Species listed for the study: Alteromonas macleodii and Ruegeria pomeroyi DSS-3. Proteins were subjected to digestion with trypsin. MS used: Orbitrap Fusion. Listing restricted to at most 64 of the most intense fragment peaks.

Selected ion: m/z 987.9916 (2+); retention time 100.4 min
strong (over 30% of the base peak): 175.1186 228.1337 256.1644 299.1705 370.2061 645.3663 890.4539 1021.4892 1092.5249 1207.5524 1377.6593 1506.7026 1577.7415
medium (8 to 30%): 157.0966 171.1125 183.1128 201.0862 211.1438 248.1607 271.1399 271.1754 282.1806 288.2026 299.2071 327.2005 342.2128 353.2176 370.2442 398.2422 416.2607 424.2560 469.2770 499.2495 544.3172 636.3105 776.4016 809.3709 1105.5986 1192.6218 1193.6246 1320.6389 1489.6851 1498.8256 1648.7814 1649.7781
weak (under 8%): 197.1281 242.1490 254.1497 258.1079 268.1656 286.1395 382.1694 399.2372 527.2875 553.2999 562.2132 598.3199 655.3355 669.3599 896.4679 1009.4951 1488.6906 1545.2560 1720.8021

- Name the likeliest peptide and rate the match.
  VGVAAAEGLDAMNMTGAQIR - near certain, 99%

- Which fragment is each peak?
  - 157.0966: b2+
- 171.1125: internal VA
- 175.1186: y1+
- 201.0862: internal AE
- 228.1337: internal GVA
- 242.1490: internal QI
- 256.1644: b3+
- 258.1079: internal AEG
- 271.1754: y2-NH3+
- 286.1395: internal GLD
- 288.2026: y2+
- 299.1705: internal GVAA
- 299.2071: a4+
- 327.2005: b4+
- 370.2061: internal GAQI
- 370.2442: a5+
- 398.2422: b5+
- 399.2372: y3-NH3+
- 416.2607: y3+
- 469.2770: b6+
- 527.2875: y5-NH3+
- 544.3172: y5+
- 598.3199: b7+
- 645.3663: y6+
- 655.3355: b8+
- 776.4016: y7+
- 890.4539: y8+
- 1021.4892: y9+
- 1092.5249: y10+
- 1207.5524: y11+
- 1320.6389: y12+
- 1377.6593: y13+
- 1488.6906: b16+
- 1489.6851: y14-NH3+
- 1506.7026: y14+
- 1577.7415: y15+
- 1648.7814: y16+
- 1649.7781: y16+ isotope

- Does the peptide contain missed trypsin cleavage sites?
  No site was missed.

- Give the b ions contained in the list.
  b2, b3, b4, b5, b6, b7, b8 and b16.

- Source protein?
  Uncharacterized protein (SPOA0123, Q5LLA3, Ruegeria pomeroyi), residues 381 to 400.